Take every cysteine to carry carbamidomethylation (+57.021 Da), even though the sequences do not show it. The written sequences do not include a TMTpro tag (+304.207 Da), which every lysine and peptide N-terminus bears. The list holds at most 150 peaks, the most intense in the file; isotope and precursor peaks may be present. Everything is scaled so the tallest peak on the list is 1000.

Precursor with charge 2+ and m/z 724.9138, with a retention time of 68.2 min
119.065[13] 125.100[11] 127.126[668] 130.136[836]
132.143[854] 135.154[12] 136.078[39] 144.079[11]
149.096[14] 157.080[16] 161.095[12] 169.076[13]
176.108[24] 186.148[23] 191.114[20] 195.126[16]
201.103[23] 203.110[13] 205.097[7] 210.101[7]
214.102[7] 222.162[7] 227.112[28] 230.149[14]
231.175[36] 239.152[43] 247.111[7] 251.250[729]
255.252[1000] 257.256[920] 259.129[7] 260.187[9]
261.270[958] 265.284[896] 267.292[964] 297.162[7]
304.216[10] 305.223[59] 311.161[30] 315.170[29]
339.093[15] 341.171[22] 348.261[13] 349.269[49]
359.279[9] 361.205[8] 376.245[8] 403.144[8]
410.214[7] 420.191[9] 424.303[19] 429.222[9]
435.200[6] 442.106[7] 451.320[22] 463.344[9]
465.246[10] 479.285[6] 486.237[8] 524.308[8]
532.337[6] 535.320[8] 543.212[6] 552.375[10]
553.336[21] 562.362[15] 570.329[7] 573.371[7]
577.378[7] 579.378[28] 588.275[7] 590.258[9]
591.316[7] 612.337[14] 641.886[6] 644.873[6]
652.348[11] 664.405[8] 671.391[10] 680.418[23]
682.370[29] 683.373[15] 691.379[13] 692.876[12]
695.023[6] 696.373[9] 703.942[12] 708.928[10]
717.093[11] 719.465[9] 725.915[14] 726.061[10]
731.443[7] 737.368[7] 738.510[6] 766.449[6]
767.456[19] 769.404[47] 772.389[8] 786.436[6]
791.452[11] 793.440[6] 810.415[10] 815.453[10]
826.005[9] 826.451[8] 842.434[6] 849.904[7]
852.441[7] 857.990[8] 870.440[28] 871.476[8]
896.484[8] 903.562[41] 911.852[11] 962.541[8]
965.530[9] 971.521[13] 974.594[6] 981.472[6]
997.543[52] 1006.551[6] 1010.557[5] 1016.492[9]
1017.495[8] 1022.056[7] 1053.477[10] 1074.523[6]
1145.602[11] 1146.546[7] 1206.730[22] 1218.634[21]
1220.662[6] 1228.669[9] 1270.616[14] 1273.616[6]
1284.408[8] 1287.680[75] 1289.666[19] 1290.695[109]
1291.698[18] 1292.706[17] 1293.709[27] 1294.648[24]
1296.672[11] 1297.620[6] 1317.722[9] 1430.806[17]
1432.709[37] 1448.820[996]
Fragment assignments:
- y1, 451.32
- y2, 579.38
- y3, 680.42
- y4, 767.46
- y5, 896.48
- y6, 997.54
- b2, 553.34
- b3, 682.37
- b4, 769.40
- b5, 870.44
- b2-H2O, 535.32
- b5-H2O, 852.44
- b6-NH3, 981.47
- prec, 1448.82
- tag reporter, 127.13
- tag reporter, 130.14
- tag reporter, 132.14
- tag reporter, 135.15
- b3 M+1, 683.37
Peptide: FTESTQK
Chance of being right: 0.90
Also possible: none in contention
Molecular formula: C52[13C]14H107N11[15N]4O20
Monoisotopic mass: 1447.8168 Da
Share of listed intensity explained: 34%
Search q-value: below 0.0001
Measured neutral mass: 1447.813 Da

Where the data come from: The sample was sourced from Cricetulus griseus. Proteolytic enzyme: trypsin. Analysis was carried out on timsTOF Pro.